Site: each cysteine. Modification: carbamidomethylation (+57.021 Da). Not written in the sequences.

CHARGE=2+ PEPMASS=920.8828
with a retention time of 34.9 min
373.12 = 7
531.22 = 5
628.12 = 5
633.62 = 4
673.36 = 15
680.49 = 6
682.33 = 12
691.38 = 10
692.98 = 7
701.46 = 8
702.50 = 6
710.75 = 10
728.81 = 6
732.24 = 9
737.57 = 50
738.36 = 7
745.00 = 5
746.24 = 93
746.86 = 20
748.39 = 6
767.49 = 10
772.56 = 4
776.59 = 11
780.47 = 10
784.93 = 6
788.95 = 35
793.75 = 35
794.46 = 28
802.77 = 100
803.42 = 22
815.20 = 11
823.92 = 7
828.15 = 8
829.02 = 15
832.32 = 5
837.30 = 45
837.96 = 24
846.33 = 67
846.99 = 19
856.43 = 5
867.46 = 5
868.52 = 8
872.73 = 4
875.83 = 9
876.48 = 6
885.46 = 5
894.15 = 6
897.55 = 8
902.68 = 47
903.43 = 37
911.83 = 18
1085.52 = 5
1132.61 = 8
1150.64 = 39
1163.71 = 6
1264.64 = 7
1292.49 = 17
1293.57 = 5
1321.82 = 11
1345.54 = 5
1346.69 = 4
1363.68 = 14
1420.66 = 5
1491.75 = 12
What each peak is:
- y8, 815.20
- y11, 1150.64
- y13, 1321.82
- y15++, 776.59
- b6, 691.38
- b10, 1163.71
- b11, 1292.49
- b12, 1363.68
- b12++, 682.33
- b13, 1420.66
- b14, 1491.75
- b16++, 846.33
- y6-H2O, 531.22
- y11-H2O, 1132.61
- y15-H2O++, 767.49
- b3-H2O, 373.12
- b6-H2O, 673.36
- b12-H2O, 1345.54
- a8, 897.55
- parent-H2O++, 911.83
- b11 isotope, 1293.57
Best match: CETEGNPHTHEAGALSM
Conf.: 99%
Runners-up: n/a
Modified residues: only the fixed ones | Chemical formula: C73H113N23O29S2 | Calculated mass: 1839.7516 Da | Mass error: -0.3 ppm | Cleavages seen: 10 of 16 | Taxon: Bacillus subtilis | Order not fixed by the main ion series: C1-E2, T3-E4, G5-N6, P7-T9, L15-S16

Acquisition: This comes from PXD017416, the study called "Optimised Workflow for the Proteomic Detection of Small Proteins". Species of origin: Bacillus subtilis subsp. subtilis str. 168. The sample: strain: 168 trp+; material: cells; extract: trypsin digest; method: LTQ Orbitrap Elite, CID. Enzyme: trypsin. How were the ions fragmented? By CID. Fragment masses are of low resolution, good to about 0.5 m/z.